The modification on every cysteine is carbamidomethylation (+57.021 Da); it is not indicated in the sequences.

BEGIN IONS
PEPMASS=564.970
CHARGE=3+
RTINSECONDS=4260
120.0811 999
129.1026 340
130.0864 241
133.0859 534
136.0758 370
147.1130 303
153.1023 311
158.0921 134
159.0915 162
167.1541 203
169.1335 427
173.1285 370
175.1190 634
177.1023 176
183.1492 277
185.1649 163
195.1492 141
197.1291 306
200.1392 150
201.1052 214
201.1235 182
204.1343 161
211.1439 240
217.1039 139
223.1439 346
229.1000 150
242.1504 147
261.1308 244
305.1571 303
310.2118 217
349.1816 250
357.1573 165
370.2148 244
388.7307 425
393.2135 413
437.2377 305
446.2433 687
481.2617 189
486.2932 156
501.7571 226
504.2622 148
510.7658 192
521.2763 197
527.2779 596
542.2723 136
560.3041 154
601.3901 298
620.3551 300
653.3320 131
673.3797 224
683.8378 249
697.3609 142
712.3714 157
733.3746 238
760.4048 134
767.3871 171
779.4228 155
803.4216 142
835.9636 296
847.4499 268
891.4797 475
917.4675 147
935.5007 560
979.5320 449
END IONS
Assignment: LPVLLDEDRVQAFR + a sodium ion in place of a proton (+21.982 Da) (site open) (prob. 0.90)
Protein: Mucin-2 (Fcgbpl1, E9PVG8)
Residues: 920-933
Measured neutral mass: 1691.888 Da
Explained peaks: 120.0811 -> Imm-F; 446.2433 -> y7²⁺; 175.1190 -> y1; 527.2779 -> y13³⁺; 891.4797 -> y7; 388.7307 -> y6²⁺; 437.2377 -> y7-H2O²⁺; 305.1571 -> y2-NH3; 620.3551 -> y5; 183.1492 -> a2; 683.8378 -> y11-NH3²⁺; 211.1439 -> b2; 733.3746 -> y12-NH3²⁺; 501.7571 -> y8-H2O²⁺; 673.3797 -> b6; 310.2118 -> b3; 521.2763 -> y4; 510.7658 -> y8²⁺; 560.3041 -> int. PVLLD[Cation:Na]; 504.2622 -> y4-NH3; 917.4675 -> b8; 158.0921 -> y1-NH3

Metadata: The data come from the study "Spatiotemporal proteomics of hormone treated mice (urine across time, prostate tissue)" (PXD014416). Sample source (organism): Mus musculus. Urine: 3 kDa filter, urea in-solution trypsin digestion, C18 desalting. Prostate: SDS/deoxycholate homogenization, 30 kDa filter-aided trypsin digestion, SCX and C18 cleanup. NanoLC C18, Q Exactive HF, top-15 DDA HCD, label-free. Experimental condition: material: prostate; treatment: untreated; time: 8 weeks. The proteins had been digested by trypsin. These are HCD spectra.